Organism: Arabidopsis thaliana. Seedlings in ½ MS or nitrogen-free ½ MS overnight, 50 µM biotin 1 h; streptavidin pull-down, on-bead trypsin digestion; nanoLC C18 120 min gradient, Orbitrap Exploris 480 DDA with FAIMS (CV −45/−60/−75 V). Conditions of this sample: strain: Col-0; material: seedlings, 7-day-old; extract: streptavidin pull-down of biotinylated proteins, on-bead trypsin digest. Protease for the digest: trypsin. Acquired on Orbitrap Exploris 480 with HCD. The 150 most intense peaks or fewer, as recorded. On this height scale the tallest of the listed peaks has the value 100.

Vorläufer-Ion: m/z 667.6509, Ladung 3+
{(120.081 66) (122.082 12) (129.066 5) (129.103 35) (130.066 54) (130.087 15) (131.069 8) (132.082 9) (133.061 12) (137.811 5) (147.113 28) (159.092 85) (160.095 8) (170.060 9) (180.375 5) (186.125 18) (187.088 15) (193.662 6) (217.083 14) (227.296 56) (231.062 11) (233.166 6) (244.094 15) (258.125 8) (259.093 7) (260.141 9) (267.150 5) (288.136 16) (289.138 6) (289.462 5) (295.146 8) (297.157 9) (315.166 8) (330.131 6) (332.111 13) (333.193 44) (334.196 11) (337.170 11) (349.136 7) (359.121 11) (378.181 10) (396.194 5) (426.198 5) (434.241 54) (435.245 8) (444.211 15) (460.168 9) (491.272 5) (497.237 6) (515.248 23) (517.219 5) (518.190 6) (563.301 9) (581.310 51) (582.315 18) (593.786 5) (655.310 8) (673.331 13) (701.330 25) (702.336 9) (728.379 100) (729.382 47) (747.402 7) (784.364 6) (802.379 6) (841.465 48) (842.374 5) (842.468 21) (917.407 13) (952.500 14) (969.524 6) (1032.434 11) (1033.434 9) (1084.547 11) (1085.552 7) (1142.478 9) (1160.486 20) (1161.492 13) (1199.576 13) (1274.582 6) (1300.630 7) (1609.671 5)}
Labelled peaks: 147.113 (y1) | 333.193 (y2) | 434.241 (y3) | 581.310 (y4) | 728.379 (y5) | 841.465 (y6) | 969.524 (y7) | 1084.547 (y8) | 1199.576 (y9) | 1300.630 (y10) | 186.125 (b2) | 315.166 (b3) | 444.211 (b4) | 515.248 (b5) | 258.125 (b5²⁺) | 701.330 (b6) | 802.379 (b7) | 917.407 (b8) | 1032.434 (b9) | 1160.486 (b10) | 784.364 (b13²⁺) | 129.103 (y1-H2O) | 130.087 (y1-NH3) | 563.301 (y4-H2O) | 952.500 (y7-NH3) | 297.157 (b3-H2O) | 426.198 (b4-H2O) | 497.237 (b5-H2O) | 1142.478 (b10-H2O) | 673.331 (a6) | 217.083 (internal-TD) | 231.062 (internal-DD) | 244.094 (internal-DQ) | 259.093 (internal-EE) | 260.141 (internal-WT-CO) | 267.150 (internal-FF-CO) | 288.136 (internal-WT) | 295.146 (internal-FF) | 330.131 (internal-EEA) | 332.111 (internal-TDD) | 359.121 (internal-DDQ) | 378.181 (internal-FFT-H2O) | 396.194 (internal-FFT) | 460.168 (internal-TDDQ) | 518.190 (internal-WTDD) | 120.081 (imm. F) | 159.092 (imm. W) | 160.095 (imm. W isotope) | 289.138 (internal-WT isotope) | 334.196 (y2 isotope) | 435.245 (y3 isotope) | 582.315 (y4 isotope) | 702.336 (b6 isotope) | 729.382 (y5 isotope) | 842.468 (y6 isotope) | 1033.434 (b9 isotope) | 1085.552 (y8 isotope) | 1161.492 (b10 isotope)
Hits:
* GKEEAWTDDQLFFTWK (almost certain)
PTMs: none | Elemental formula: C94H129N21O28 | Monoisotopic mass: 1999.9316 Da | Explained intensity: 80% | Bonds covered: 14 of 15 | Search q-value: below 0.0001 | Neutral mass: 1999.931 Da